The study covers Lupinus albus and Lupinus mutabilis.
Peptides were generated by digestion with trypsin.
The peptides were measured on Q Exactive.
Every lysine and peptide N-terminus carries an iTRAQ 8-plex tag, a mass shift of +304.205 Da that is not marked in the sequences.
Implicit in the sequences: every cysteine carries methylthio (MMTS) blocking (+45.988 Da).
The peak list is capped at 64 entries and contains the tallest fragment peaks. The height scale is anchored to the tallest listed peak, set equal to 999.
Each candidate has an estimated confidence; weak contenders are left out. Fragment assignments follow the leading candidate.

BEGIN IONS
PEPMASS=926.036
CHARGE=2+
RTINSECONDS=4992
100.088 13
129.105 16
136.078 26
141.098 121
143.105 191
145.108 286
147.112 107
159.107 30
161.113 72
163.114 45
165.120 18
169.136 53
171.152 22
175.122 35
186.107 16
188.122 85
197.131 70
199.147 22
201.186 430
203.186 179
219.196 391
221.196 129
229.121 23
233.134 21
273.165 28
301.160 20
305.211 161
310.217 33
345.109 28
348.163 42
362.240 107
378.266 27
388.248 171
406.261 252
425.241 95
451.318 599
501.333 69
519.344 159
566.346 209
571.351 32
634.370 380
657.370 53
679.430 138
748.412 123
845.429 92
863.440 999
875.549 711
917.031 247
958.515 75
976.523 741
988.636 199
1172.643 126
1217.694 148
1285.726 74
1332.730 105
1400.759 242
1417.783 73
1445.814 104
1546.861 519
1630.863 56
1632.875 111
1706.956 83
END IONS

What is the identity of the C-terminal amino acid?
Lysine (K).

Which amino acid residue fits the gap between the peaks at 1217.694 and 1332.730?
Here the gap is 115.036, a match for aspartate (D) with its residue mass of 115.027.

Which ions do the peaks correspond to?
863.440 (b5), 976.523 (b6), 875.549 (y5), 451.318 (y1), 634.370 (b3), 406.261 (b1), 917.031 (precursor-H2O++), 1400.759 (b10), 566.346 (y2), 988.636 (y6), 305.211 (whole tag), 519.344 (b2), 1217.694 (y8), 679.430 (y3), 1172.643 (b8), 748.412 (b4), 1332.730 (y9), 1445.814 (y10), 425.241 (internal DIPV), 845.429 (b5-H2O), 958.515 (b6-H2O), 1285.726 (b9), 501.333 (b2-H2O), 378.266 (a1)

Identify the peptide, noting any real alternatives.
TIDNDIPVIDK (prob. 0.99)

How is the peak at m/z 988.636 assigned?
The peak at m/z 988.636 is y6: the last 6 residues (IPVIDK), charge 1+.

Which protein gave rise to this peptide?
ATP-dependent 6-phosphofructokinase (PFK, A0A6A4NK68, Lupinus albus), residues 220 to 230; number of other genes with the same peptide: 1.

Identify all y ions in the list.
y1, y2, y3, y5, y6, y8, y9 and y10.